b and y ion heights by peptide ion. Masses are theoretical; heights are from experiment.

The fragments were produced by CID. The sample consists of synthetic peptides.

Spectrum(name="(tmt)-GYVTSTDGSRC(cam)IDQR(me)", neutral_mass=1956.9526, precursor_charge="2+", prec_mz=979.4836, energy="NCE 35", mz=[1769.833, 1641.774, 1413.663, 1308.596, 1253.632, 1005.489, 953.478, 948.468, 885.420, 861.436, 838.451, 836.391, 821.391, 754.860, 737.403, 705.335, 650.371, 549.323, 503.248, 450.255, 317.193], height=[4, 80, 2, 1, 2, 44, 100, 38, 13, 4, 4, 4, 20, 2, 3, 3, 5, 5, 2, 3, 46], assignment=["b14", "b13", "b11", "y11", "b10", "y8", "b7", "y7", "b14^2", "y6", "b6", "y14^2", "b13^2", "y13^2", "b5", "y5", "b4", "b3", "y8^2", "b2", "y2"])

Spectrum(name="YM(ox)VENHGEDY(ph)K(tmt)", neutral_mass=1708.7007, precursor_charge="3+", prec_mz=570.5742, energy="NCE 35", mz=[920.396, 790.319, 773.826, 734.332, 700.308, 667.723, 650.774, 619.305, 586.253, 546.209, 539.217, 529.231, 488.695, 460.702, 410.174, 376.276, 367.670, 311.106], height=[3, 1, 11, 6, 100, 1, 7, 6, 8, 5, 24, 7, 3, 3, 3, 7, 4, 9], assignment=["y5", "b6", "y10^2", "y3", "y9^2", "b10^2", "y8^2", "y2", "y7^2", "b9^2", "b4", "y6^2", "b8^2", "y5^2", "b3", "y1", "y3^2", "b2"])

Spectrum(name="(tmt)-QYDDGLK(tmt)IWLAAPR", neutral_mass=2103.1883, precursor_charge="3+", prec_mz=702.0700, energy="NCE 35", mz=[965.546, 921.452, 917.019, 881.501, 873.991, 845.982, 826.493, 808.367, 792.459, 789.440, 751.346, 734.945, 713.409, 677.432, 648.921, 639.858, 636.319, 592.379, 527.330, 521.292, 414.246, 358.229, 343.209, 272.172], height=[5, 1, 14, 11, 4, 9, 4, 2, 3, 8, 35, 31, 5, 100, 7, 9, 20, 4, 4, 2, 3, 3, 3, 2], assignment=["b13^2", "b6", "b12^2", "b11^2", "y13^2", "b10^2", "y7", "b5", "y12^2", "b9^2", "b4", "y11^2", "y6", "y10^2", "y9^2", "b7^2", "b3", "y8^2", "y5", "b2", "y4", "b1", "y3", "y2"])

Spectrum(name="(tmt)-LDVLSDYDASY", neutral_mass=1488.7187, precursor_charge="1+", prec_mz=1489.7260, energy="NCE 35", mz=[1308.652, 1221.620, 1150.583, 1035.556, 872.493, 757.466, 670.434, 557.350, 458.281], height=[31, 38, 100, 18, 67, 8, 18, 12, 15], assignment=["b10", "b9", "b8", "b7", "b6", "b5", "b4", "b3", "b2"])

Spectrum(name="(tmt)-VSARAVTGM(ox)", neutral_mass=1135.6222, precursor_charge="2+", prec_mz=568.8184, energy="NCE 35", mz=[971.584, 914.562, 813.514, 808.398, 721.366, 714.446, 650.329, 643.409, 494.228, 487.308, 486.295, 457.785, 423.191, 416.271, 407.261, 404.703, 357.727, 329.239, 324.122, 322.208, 223.075, 166.053], height=[44, 19, 15, 62, 13, 5, 5, 9, 75, 14, 100, 27, 4, 18, 30, 4, 15, 42, 22, 26, 12, 16], assignment=["b8", "b7", "b6", "y8", "y7", "b5", "y6", "b4", "y5", "b3", "b8^2", "b7^2", "y4", "b2", "b6^2", "y8^2", "b5^2", "b1", "y3", "b4^2", "y2", "y1"])

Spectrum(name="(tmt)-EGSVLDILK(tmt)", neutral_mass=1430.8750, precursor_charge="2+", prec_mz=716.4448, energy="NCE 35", mz=[1073.677, 1056.614, 1016.655, 943.530, 929.623, 830.446, 602.335, 503.266, 489.360, 416.234, 376.276, 359.213], height=[16, 19, 5, 12, 5, 100, 91, 12, 18, 4, 29, 13], assignment=["y8", "b8", "y7", "b7", "y6", "b6", "b4", "b3", "y2", "b2", "y1", "b1"])

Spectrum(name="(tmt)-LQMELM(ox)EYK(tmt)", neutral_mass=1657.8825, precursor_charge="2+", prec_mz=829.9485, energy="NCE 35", mz=[1316.643, 1283.621, 1188.584, 1120.558, 1057.544, 991.515, 928.501, 844.480, 815.417, 731.396, 668.382, 602.353, 539.339, 471.313, 376.276, 343.254], height=[20, 20, 20, 40, 40, 10, 40, 50, 30, 80, 40, 30, 100, 50, 50, 40], assignment=["y8", "b8", "y7", "b7", "y6", "b6", "y5", "b5", "y4", "b4", "y3", "b3", "y2", "b2", "y1", "b1"])

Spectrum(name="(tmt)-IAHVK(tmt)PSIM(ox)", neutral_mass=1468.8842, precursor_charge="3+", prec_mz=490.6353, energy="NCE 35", mz=[820.480, 652.926, 650.419, 596.384, 552.868, 551.350, 504.342, 463.222, 460.278, 414.291, 410.744, 343.254, 325.713, 279.137, 276.179, 166.053], height=[2, 10, 3, 4, 2, 6, 100, 35, 1, 2, 1, 1, 3, 2, 3, 3], assignment=["y5", "b8^2", "b4", "b7^2", "b6^2", "b3", "b5^2", "y4", "y6^2", "b2", "y5^2", "b1", "b4^2", "y2", "b3^2", "y1"])

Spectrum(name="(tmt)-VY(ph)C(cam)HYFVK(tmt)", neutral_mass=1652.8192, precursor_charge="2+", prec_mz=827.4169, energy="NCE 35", mz=[1325.595, 1278.558, 1179.490, 1082.565, 1032.421, 922.535, 869.358, 785.476, 732.299, 663.301, 639.783, 622.413, 590.248, 572.268, 541.786, 516.714, 475.344, 435.183, 376.276, 329.239], height=[22, 100, 58, 22, 51, 31, 38, 72, 16, 17, 7, 88, 9, 20, 1, 4, 50, 5, 93, 22], assignment=["y7", "b7", "b6", "y6", "b5", "y5", "b4", "y4", "b3", "y7^2", "b7^2", "y3", "b6^2", "b2", "y6^2", "b5^2", "y2", "b4^2", "y1", "b1"])

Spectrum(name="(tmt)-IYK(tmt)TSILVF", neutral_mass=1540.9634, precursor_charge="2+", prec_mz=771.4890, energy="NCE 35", mz=[1277.823, 1199.724, 1164.739, 1051.655, 1036.660, 688.950, 639.415, 582.873, 526.331, 506.318, 482.815, 343.254], height=[1, 3, 2, 1, 1, 82, 100, 40, 20, 1, 2, 2], assignment=["b7", "y8", "b6", "b5", "y7", "b8^2", "b7^2", "b6^2", "b5^2", "b2", "b4^2", "b1"])

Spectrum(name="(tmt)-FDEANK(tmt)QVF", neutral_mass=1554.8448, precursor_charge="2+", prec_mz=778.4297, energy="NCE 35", mz=[1179.621, 1163.646, 1064.594, 935.551, 864.514, 806.388, 750.471, 695.890, 692.345, 646.356, 621.308, 590.314, 582.327, 532.801, 492.266, 393.213, 377.239], height=[6, 5, 20, 8, 6, 4, 10, 100, 5, 54, 11, 2, 12, 1, 27, 6, 3], assignment=["y8", "b6", "y7", "y6", "y5", "b5", "y4", "b8^2", "b4", "b7^2", "b3", "y8^2", "b6^2", "y7^2", "b2", "y3", "b1"])

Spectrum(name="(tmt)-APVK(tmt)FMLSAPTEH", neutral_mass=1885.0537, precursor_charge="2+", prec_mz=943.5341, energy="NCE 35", mz=[1730.992, 1601.949, 1585.861, 1403.849, 1389.740, 1332.811, 1245.779, 1132.695, 1032.482, 1001.655, 885.413, 865.999, 854.586, 801.478, 793.434, 754.373, 750.954, 702.428, 666.909, 641.289, 623.393, 566.851, 554.257, 497.328, 483.220, 386.167, 377.690, 301.207, 285.119], height=[6, 1, 8, 29, 2, 13, 17, 11, 5, 5, 3, 100, 8, 16, 19, 4, 4, 34, 19, 6, 8, 5, 6, 2, 22, 1, 2, 4, 1], assignment=["b12", "b11", "y12", "b9", "y10", "b8", "b7", "b6", "y9", "b5", "y8", "b12^2", "b4", "b11^2", "y12^2", "y7", "b10^2", "b9^2", "b8^2", "y6", "b7^2", "b6^2", "y5", "b3", "y4", "y3", "y7^2", "b1", "y2"])

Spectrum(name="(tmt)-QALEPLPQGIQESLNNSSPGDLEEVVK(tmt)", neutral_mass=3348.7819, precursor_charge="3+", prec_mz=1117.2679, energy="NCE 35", mz=[1962.049, 1945.992, 1848.006, 1816.949, 1733.964, 1729.917, 1620.879, 1616.833, 1533.847, 1502.790, 1496.787, 1461.269, 1404.805, 1388.747, 1340.206, 1301.715, 1291.679, 1276.746, 1235.137, 1214.683, 1186.611, 1163.662, 1106.641, 1094.071, 1060.609, 1037.529, 978.582, 973.499, 945.582, 908.978, 881.529, 865.462, 832.498, 808.920, 768.445, 751.899, 703.455, 694.877, 671.393, 651.361, 607.845, 574.413, 559.319, 542.350, 530.808, 475.344, 473.295, 429.266, 376.276, 358.229], height=[4, 1, 8, 3, 13, 2, 7, 8, 16, 8, 5, 3, 28, 26, 24, 30, 3, 36, 44, 100, 1, 3, 11, 8, 11, 20, 1, 5, 17, 5, 90, 5, 17, 7, 7, 3, 15, 3, 48, 13, 45, 11, 1, 27, 1, 21, 3, 7, 42, 4], assignment=["b16", "y16", "b15", "y15", "b14", "y14", "b13", "y13", "b12", "y12", "y26^2", "y25^2", "b11", "y11", "y23^2", "y10", "y22^2", "b10", "y21^2", "y9", "y20^2", "b9", "b8", "y18^2", "y7", "y17^2", "b7", "y16^2", "y6", "y15^2", "b6", "y14^2", "y5", "y13^2", "b5", "y12^2", "y4", "y11^2", "b4", "y10^2", "y9^2", "y3", "y8^2", "b3", "y7^2", "y2", "y6^2", "b2", "y1", "b1"])